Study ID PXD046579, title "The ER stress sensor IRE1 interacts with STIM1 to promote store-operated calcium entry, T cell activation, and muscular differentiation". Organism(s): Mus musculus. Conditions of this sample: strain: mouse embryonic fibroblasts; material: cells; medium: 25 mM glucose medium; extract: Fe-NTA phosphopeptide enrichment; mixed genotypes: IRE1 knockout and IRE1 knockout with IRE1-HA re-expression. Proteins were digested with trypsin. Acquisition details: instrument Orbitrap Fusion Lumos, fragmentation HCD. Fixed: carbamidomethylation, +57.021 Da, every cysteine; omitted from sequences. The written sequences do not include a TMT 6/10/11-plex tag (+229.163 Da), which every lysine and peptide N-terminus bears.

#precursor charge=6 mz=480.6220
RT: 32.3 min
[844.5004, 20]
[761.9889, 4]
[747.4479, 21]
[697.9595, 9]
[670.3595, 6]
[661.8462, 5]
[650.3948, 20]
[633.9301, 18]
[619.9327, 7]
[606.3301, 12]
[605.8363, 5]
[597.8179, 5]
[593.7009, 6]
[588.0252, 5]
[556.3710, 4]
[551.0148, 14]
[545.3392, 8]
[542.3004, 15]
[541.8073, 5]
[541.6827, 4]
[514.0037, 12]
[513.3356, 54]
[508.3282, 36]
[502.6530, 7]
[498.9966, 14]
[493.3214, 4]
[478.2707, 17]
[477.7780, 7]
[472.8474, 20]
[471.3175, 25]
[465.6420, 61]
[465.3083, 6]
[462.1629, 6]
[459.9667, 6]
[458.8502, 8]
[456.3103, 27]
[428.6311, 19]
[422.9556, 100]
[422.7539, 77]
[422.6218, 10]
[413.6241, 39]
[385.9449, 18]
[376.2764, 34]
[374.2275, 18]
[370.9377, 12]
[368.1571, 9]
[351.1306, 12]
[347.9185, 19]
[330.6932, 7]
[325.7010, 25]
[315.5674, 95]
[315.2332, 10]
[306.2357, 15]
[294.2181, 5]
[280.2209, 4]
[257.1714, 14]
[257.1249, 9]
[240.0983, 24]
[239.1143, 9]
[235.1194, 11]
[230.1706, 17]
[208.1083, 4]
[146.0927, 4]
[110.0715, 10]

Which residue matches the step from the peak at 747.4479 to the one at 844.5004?
Measured gap 97.0525 versus residue mass 97.0528: a match to proline (P).

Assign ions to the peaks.
110.07 H immonium, 230.17 cleaved tag, 235.12 int(PH), 257.12 int(QQ), 257.17 y2 2+, 294.22 b1 2+, 315.57 b2 3+, 325.70 y3 2+, 347.92 b3 3+, 374.23 y4 2+, 376.28 y1, 422.75 y5 2+, 422.96 b5 3+, 465.64 b6 3+, 472.85 b2 2+, 478.27 y6-NH3 2+, 508.33 b7 3+, 513.34 y2, 542.30 y7-NH3 2+, 551.01 b8 3+, 593.70 b9 3+, 606.33 y8-NH3 2+, 633.93 b5 2+, 650.39 y3, 670.36 y9-NH3 2+, 697.96 b6 2+, 747.45 y4, 761.99 b7 2+, 844.50 y5

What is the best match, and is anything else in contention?
KKPPQQQQQQQPPHHK - firm, 99%

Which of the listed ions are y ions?
y1, y2, y3, y4 and y5.